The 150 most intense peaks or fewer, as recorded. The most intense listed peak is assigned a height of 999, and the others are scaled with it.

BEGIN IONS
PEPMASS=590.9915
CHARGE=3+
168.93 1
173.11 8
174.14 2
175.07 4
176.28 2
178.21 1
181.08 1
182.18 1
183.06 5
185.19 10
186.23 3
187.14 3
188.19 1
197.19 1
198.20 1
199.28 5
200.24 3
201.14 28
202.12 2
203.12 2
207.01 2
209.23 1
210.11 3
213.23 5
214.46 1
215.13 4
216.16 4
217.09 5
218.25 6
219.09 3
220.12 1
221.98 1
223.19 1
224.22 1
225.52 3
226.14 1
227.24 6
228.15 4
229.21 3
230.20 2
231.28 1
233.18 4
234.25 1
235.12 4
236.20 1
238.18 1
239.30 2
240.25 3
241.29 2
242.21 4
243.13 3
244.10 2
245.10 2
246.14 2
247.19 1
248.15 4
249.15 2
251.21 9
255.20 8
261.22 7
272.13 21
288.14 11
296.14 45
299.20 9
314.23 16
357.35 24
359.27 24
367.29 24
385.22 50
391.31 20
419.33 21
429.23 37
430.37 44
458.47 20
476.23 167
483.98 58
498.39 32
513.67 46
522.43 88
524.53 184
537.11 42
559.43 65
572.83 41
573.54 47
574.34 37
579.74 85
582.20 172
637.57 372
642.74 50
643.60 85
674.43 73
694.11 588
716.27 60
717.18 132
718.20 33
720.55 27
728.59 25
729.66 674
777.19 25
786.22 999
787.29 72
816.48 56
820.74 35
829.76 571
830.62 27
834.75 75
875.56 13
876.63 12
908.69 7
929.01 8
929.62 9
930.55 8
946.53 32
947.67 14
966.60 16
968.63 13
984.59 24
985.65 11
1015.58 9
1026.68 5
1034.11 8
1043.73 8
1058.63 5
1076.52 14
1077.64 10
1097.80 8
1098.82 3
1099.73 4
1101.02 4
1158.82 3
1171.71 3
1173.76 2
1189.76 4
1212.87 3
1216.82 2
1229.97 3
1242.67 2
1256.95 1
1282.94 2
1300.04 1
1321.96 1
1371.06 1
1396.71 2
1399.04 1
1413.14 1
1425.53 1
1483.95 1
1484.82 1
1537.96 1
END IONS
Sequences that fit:
#1 ISLALDDQKLDEAAIR (99%)
PTMs: none | Molecular formula: C76H131N21O27 | Calculated mass: 1769.9523 Da | Mass error: +0.2 ppm | Bond coverage: 13 of 15 | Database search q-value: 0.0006 | Source protein: Aminotransferase (NWMN_2460, A0A0H3KF73) | Precursor neutral mass: 1769.953 Da | Order taken from the database: A14-R16
Peak assignments:
y14++: 786.22
y13++: 729.66
y12++: 694.11
y15++: 829.76
y11++: 637.57
y14+++: 524.53
y9++: 522.43
y10++: 579.74
y6: 674.43
y5: 559.43
b9-H2O++: 483.98
b4: 385.22
y4: 430.37
b5: 498.39
b2: 201.14
y13-H2O++: 720.55
b7: 728.59
y14-H2O++: 777.19
y3: 359.27
b4-H2O: 367.29
a4: 357.35
b9: 984.59
y8++: 458.47
b9 isotope: 985.65

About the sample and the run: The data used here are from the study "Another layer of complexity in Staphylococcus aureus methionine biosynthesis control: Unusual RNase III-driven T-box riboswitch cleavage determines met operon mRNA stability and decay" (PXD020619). Material from Staphylococcus aureus subsp. aureus str. Newman was analysed. Experimental condition: strain: Newman; material: cells; medium: chemically defined medium without methionine; treatment: methionine addition after methionine deprivation; dose: 10 mM methionine. Enzyme: trypsin. MS2 resolution: low (0.5 m/z tolerance).